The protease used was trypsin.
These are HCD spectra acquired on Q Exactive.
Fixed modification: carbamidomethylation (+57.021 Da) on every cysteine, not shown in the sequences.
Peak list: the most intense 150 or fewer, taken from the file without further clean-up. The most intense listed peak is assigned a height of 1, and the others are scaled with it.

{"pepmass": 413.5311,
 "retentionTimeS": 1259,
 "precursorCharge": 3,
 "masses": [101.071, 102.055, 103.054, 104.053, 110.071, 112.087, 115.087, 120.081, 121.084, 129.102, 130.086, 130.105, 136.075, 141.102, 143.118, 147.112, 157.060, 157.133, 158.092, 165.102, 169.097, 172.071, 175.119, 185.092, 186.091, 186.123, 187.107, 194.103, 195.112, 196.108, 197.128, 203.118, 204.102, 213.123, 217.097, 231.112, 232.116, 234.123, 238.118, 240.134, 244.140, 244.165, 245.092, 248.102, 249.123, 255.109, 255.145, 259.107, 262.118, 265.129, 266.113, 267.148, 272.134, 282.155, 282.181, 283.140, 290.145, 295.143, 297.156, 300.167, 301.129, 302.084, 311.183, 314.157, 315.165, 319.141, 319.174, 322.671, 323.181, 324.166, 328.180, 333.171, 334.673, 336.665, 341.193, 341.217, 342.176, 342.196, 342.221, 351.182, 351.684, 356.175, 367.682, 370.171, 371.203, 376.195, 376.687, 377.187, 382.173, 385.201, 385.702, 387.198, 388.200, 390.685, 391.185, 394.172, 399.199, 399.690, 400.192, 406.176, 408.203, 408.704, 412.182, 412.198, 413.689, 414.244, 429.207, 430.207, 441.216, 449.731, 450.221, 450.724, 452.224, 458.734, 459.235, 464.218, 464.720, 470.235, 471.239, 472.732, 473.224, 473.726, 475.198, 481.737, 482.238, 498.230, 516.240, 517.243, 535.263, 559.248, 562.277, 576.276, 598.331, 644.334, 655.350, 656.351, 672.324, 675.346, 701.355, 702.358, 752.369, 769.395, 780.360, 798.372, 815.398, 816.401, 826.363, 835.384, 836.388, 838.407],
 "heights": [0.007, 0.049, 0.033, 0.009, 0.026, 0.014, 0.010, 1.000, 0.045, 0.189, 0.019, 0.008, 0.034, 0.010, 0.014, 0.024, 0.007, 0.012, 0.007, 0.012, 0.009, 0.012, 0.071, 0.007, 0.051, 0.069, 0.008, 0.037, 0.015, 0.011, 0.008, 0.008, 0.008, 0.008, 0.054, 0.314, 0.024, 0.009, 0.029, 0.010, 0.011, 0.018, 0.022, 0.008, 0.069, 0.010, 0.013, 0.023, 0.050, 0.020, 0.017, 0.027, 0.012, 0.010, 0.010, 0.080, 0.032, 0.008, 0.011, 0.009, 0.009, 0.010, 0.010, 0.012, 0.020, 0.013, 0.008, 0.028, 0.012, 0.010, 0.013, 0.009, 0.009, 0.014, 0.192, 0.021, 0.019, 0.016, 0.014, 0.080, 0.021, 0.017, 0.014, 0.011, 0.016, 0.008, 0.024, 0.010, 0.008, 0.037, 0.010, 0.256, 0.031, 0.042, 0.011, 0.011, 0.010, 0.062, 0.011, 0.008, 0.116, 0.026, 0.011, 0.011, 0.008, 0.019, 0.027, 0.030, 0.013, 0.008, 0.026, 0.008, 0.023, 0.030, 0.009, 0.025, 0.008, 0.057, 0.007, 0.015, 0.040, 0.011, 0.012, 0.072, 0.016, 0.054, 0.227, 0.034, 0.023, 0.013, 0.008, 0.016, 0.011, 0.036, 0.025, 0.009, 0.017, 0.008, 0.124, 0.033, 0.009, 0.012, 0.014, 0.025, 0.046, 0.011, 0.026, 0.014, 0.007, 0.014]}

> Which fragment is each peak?
102.055 a1, 112.087 imm R-NH3, 120.081 imm F, 121.084 imm F M+1, 158.092 y1-NH3, 172.071 internal NG, 175.119 y1, 186.123 internal GK, 194.103 y3²⁺, 234.123 internal FN-CO, 249.123 a2, 259.107 b2-H2O, 262.118 internal FN, 267.148 internal FF-CO, 272.134 y2-H2O, 290.145 y2, 295.143 internal FF, 297.156 internal GKE-H2O, 300.167 internal NGK, 314.157 y5-NH3²⁺, 315.165 internal GKE, 319.141 internal FNG, 322.671 y5²⁺, 342.176 y6-H2O²⁺, 351.182 y6²⁺, 351.684 y6²⁺ M+1, 370.171 y3-NH3, 387.198 y3, 388.200 y3 M+1, 399.199 y7-H2O²⁺, 399.690 y7-NH3²⁺, 400.192 y7-NH3²⁺ M+1, 406.176 b3-H2O, 408.203 y7²⁺, 408.704 y7²⁺ M+1, 429.207 internal NGKE, 472.732 y8-H2O²⁺, 473.224 y8-NH3²⁺, 473.726 y8-NH3²⁺ M+1, 481.737 y8²⁺, 482.238 y8²⁺ M+1, 498.230 y4-H2O, 516.240 y4, 517.243 y4 M+1, 644.334 y5, 701.355 y6, 702.358 y6 M+1, 798.372 y7-NH3, 815.398 y7, 816.401 y7 M+1

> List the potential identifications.
EFFNGKEPS[+27.9949]R, probability 90%

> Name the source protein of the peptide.
Endoplasmic reticulum chaperone BiP (HSPA5, P11021), residues 377 to 386.

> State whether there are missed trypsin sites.
1, located after K6.

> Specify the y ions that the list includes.
y1, y2, y3, y4, y5, y6, y7 and y8.

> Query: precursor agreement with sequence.
A theoretical m/z of 413.5315 puts the error at -1.0 ppm.